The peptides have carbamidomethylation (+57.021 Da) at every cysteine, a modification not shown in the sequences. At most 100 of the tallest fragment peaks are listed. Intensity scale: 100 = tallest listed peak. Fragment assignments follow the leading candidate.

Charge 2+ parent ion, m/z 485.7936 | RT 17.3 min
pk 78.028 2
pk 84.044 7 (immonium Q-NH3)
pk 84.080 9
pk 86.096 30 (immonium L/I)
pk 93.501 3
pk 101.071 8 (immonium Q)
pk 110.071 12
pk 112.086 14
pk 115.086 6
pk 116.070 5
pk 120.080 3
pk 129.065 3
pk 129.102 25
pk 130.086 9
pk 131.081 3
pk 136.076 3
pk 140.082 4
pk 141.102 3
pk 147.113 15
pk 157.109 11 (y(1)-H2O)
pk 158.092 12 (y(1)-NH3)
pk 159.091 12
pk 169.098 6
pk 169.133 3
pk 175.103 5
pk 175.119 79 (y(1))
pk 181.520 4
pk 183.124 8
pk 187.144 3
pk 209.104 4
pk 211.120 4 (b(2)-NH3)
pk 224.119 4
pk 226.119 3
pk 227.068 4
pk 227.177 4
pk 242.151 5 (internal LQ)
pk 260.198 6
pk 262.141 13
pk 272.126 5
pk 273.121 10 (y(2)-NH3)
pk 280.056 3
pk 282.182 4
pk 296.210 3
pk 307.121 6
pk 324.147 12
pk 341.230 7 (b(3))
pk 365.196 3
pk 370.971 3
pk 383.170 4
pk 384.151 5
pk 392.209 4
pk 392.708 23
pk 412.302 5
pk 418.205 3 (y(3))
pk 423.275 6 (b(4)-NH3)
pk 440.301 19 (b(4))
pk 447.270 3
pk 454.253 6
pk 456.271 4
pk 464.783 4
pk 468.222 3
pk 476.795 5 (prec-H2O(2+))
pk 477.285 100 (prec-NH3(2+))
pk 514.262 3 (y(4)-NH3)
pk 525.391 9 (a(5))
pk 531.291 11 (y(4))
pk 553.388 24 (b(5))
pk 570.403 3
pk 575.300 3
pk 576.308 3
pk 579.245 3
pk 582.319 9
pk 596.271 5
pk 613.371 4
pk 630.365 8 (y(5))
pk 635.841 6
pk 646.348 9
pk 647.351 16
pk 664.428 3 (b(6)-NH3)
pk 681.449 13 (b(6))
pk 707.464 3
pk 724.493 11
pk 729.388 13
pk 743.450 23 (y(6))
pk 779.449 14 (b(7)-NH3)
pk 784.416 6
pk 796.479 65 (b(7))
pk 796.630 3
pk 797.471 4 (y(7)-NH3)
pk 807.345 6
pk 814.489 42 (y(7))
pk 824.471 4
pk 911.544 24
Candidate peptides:
1. RALVLQDR	99%
Mods: none
Formula: C41H75N15O12
Share of listed intensity explained: 55%
Source protein: Ribosomal protein RPL5 (RPL5, A0A125YYH8)
Species: Toxoplasma gondii
Precursor neutral mass: 969.573 Da

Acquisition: The sample was taken from Toxoplasma gondii ME49. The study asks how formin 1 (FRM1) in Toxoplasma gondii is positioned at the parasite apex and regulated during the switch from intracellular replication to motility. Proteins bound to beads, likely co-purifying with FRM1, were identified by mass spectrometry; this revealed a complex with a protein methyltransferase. Conditions of this sample: strain: ME49; extract: in-gel tryptic digest. The sample was digested using trypsin. The instrument in this experiment was Orbitrap Eclipse.